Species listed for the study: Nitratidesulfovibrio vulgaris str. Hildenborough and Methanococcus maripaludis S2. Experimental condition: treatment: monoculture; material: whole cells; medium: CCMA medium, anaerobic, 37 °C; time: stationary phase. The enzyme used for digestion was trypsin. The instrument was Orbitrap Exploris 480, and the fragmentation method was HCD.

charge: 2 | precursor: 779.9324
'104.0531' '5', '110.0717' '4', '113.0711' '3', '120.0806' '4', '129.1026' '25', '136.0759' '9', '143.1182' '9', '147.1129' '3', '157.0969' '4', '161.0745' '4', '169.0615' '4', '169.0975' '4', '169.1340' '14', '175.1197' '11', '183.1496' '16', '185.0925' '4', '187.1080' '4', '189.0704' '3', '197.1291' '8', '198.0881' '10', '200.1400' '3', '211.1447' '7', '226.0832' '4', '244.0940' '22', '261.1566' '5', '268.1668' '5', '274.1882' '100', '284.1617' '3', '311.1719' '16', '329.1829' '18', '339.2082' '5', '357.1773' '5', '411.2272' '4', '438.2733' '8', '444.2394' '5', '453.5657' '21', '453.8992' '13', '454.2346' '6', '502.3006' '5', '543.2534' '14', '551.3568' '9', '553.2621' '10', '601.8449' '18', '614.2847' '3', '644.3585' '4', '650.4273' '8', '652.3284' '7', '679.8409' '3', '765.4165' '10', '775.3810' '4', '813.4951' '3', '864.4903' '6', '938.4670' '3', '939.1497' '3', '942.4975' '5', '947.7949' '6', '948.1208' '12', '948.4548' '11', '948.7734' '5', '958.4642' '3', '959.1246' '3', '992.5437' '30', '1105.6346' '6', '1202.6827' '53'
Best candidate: EGGIPIGAVLVYENK
ID confidence: firm
Share of listed intensity explained: 41%
Bonds covered: 10 of 14
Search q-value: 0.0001
Protein: Cytidine/deoxycytidylate deaminase, zinc-binding region related protein (MMP0869, Q6LYW6)
Observed mass: 1557.850 Da
Order not fixed by the main ion series: E1-G3, G7-A8, Y12-E13
Ion assignments: [(129.1026, "y1-H2O"), (136.0759, "imm Y"), (147.1129, "y1"), (169.0615, "b2-H2O"), (226.0832, "b3-H2O"), (244.0940, "b3"), (261.1566, "y2"), (268.1668, "internal GIP"), (329.1829, "a4"), (357.1773, "b4"), (438.2733, "internal PIGAV"), (454.2346, "b5"), (551.3568, "internal PIGAVL"), (553.2621, "y4"), (601.8449, "y11²⁺"), (652.3284, "y5"), (765.4165, "y6"), (864.4903, "y7"), (992.5437, "y9"), (1105.6346, "y10"), (1202.6827, "y11")]